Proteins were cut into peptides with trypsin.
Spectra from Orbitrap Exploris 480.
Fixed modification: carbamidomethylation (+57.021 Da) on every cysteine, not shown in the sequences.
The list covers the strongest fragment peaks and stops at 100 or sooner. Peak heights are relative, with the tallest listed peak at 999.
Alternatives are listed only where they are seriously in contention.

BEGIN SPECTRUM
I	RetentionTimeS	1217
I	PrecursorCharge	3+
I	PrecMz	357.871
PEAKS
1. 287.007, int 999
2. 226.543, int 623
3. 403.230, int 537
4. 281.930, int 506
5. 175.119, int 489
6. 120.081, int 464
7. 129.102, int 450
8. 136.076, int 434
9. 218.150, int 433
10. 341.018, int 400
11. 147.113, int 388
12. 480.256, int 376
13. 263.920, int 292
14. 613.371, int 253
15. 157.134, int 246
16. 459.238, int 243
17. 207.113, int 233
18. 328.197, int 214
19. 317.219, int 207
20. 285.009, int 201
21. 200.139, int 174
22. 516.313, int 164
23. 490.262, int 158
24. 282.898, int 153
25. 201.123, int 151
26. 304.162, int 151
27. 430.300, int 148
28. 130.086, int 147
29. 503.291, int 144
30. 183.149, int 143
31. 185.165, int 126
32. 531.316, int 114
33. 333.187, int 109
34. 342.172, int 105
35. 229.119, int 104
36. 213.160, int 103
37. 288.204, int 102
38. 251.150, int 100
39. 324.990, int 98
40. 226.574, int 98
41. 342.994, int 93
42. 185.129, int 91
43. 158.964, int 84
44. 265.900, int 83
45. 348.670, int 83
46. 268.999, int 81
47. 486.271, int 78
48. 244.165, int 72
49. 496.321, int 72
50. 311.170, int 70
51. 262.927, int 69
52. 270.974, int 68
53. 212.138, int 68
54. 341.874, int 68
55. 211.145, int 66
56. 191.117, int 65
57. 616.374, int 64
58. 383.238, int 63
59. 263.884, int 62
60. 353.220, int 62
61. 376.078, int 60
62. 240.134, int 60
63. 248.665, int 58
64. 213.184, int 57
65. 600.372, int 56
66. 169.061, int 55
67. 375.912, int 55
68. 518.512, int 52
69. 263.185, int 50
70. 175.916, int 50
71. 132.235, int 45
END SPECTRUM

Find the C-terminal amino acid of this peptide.
That is arginine (R).

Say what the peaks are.
175.119,y_1 +R
304.162,y_2 +E
403.230,y_3 +V
516.313,y_4 +I
613.371,y_5 +P
200.139,b_2 +KA
328.197,b_3 +Q
459.238,b_4 +M
311.170,b_3-NH3

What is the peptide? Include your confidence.
KAQMPIVER [99%]

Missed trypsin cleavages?
1, C-terminal to K1.

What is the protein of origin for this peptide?
Ribosomal protein S7 (DAEQUDRAFT_729400, A0A165NMY4, Daedalea quercina), residues 62 to 70; the same sequence is also encoded elsewhere (other genes: 1).

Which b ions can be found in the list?
b2, b3 and b4.

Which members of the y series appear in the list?
y1, y2, y3, y4 and y5.